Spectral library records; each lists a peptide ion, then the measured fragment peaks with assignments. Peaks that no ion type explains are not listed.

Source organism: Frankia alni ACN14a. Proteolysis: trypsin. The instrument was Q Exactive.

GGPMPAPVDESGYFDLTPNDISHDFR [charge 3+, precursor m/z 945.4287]
212.103 81 b3
312.155 12 int. PVD
315.148 5 a4
322.187 43 y2
327.130 5 int. PND
343.142 8 b4
365.219 4 int. PAPV
437.216 6 y3
441.198 9 int. PVDE
480.245 7 int. PAPVD
511.232 14 b6
550.760 23 y9(2+)
574.274 6 y4
601.280 5 y10(2+)
609.289 4 int. PAPVDE
661.305 19 y5
774.390 19 y6
889.417 8 y7
1003.459 6 y8
1064.471 7 y18(2+)
1083.489 5 y9-NH3
1100.512 100 y9
1162.534 26 y20(2+)
1201.560 26 y10
1237.566 4 y22-H2O(2+)
1246.578 25 y22(2+)
1248.057 5 b24-H2O(2+)
1314.645 16 y11
1429.672 13 y12
1520.636 5 b15
1576.743 12 y13
1796.833 5 y15
How sure: confident